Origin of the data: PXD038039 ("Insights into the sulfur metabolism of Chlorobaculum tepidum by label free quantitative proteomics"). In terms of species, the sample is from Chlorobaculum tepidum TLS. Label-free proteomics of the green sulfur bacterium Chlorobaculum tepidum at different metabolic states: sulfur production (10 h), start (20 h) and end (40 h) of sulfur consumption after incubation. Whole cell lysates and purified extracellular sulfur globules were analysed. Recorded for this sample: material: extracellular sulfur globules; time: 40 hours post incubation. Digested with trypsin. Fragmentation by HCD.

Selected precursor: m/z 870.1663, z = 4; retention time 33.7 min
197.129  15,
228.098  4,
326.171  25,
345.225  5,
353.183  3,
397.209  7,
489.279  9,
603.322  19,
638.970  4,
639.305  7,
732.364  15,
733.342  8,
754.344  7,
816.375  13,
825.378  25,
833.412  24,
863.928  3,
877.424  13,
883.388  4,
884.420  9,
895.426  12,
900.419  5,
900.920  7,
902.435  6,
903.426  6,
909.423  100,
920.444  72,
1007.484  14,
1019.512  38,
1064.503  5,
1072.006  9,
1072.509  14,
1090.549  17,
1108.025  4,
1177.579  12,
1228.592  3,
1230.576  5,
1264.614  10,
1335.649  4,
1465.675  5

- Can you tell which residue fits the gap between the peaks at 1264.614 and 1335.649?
  The peaks are 71.035 apart, matching alanine (A) with residue mass 71.037.

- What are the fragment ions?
  909.42 b(16)²⁺, 920.44 y(9), 1019.51 y(10), 326.17 internal PVE, 825.38 b(14)²⁺, 833.41 y(8), 603.32 y(6), 1090.55 y(11), 197.13 internal PV, 732.36 y(7), 1072.51 b(19)²⁺ iso1, 1007.48 b(18)²⁺, 1177.58 y(12), 1264.61 y(13), 1072.01 b(19)²⁺, 489.28 y(5), 733.34 b(12)²⁺, 397.21 internal APVE, 639.31 b(17)³⁺ iso1, 754.34 b(6), 900.92 b(16)-H2O²⁺ iso1, 903.43 y(9)-NH3, 902.44 y(9)-H2O, 1465.68 b(12), 345.23 y(3), 900.42 b(16)-H2O²⁺, 883.39 b(7), 638.97 b(17)³⁺, 1335.65 y(14), 353.18 internal APSP

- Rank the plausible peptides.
  KLM[Oxidation]SYDEPEREAPSPAPVEASSAVSTENGSGIR [0.99]

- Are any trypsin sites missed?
  2, located after K1 and R10.

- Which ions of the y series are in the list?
  y3, y5, y6, y7, y8, y9, y10, y11, y12, y13 and y14.

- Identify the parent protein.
  Uncharacterized protein (CT1940, Q8KB51), residues 440 to 472.

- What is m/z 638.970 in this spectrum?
  m/z 638.970: b(17)³⁺, the first 17 residues (KLMSYDEPEREAPSPAP), charge 3+.